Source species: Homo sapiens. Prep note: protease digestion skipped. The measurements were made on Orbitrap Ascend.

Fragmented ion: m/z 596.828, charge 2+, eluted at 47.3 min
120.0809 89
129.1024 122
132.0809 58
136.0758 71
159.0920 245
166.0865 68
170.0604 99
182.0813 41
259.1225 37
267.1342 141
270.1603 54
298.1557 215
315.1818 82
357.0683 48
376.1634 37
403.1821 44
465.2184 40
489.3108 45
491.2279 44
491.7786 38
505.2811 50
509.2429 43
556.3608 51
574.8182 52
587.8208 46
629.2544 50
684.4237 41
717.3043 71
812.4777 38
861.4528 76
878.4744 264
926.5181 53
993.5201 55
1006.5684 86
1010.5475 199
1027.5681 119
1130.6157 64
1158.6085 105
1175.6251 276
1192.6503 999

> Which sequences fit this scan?
WKKIQQNTF
Estimated probability: 99%
Lower-ranked matches: none in contention

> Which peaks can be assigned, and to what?
immonium F = 120.0809, immonium W = 159.0920, y1 = 166.0865, y2 = 267.1342, b2-NH3 = 298.1557, b2 = 315.1818, y4-H2O = 491.2279, b8-H2O^2 = 505.2811, b4 = 556.3608, parent-H2O^2 = 587.8208, b5 = 684.4237, b6 = 812.4777, y7-NH3 = 861.4528, y7 = 878.4744, b7 = 926.5181, y8 = 1006.5684, b8-NH3 = 1010.5475, b8 = 1027.5681, parent = 1192.6503

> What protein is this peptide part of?
Filamin-A (FLNA, P21333), residues 41 to 49; number of other genes with the same peptide: 2.

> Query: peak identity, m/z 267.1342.
Peak at m/z 267.1342, assigned y2: the last 2 residues (TF), charge 1+.

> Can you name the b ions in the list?
b2, b4, b5, b6, b7 and b8.

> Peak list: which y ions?
y1, y2, y7 and y8.